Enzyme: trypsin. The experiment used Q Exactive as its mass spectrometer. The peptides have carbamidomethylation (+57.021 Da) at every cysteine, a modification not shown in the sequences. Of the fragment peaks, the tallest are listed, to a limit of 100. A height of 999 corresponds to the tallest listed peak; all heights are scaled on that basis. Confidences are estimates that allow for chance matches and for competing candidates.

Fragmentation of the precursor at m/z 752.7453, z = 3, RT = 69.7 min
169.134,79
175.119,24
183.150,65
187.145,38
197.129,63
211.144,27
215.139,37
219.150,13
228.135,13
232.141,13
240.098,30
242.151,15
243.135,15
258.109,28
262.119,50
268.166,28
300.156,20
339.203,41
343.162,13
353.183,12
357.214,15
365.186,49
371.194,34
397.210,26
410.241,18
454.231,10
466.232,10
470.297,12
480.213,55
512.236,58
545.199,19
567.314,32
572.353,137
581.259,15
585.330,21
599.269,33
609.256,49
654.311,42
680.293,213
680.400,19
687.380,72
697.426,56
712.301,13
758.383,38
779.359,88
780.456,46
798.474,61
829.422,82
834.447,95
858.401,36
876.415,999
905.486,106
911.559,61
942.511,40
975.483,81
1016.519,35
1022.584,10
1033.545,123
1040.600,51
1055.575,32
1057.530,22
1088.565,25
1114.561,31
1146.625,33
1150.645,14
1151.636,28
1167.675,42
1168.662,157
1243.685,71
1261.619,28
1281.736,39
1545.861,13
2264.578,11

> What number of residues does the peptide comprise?
Residues: 20.

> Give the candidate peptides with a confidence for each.
LKDLNLTIEQLVPVAEDSMK [confident, 99%]

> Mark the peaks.
876.42 (y8); 680.29 (y6); 1168.66 (b10); 779.36 (y7); 975.48 (y9); 169.13 (internal VP-28); 197.13 (internal VP); 911.56 (b8); 798.47 (b7); 512.24 (internal PVAED); 697.43 (b6); 480.21 (y4); 1040.60 (b9); 365.19 (y3); 609.26 (y5); 780.46 (b7-18); 339.20 (b3-18); 1281.74 (b11); 187.15 (internal LT-28); 215.14 (internal LT); 858.40 (y8-18); 371.19 (internal IEQ); 599.27 (internal PVAEDS); 567.31 (b5-17); 240.10 (internal EQ-18); 258.11 (internal EQ); 268.17 (internal PVA); 1151.64 (b10-17); 397.21 (internal PVAE); 1088.57 (y10); 300.16 (internal VAE); 680.40 (b6-17); 243.14 (internal IE); 242.15 (internal QL); 357.21 (b3); 1150.65 (b10-18); 228.14 (internal LN); 343.16 (internal DLN); 470.30 (b4); 353.18 (internal IEQ-18); 1022.58 (b9-18)

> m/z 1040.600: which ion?
The peak at m/z 1040.600 is the ion b9, which here means the first 9 residues (LKDLNLTIE), charge 1+.

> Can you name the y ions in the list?
y3, y4, y5, y6, y7, y8, y9 and y10.

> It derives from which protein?
Alcohol dehydrogenase, iron-dependent (FUT82_01120, A0A0B7GWS6, Treponema phagedenis), residues 339 to 358.

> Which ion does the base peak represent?
The ion y8 accounts for m/z 876.415: the last 8 residues (PVAEDSMK), charge 1+.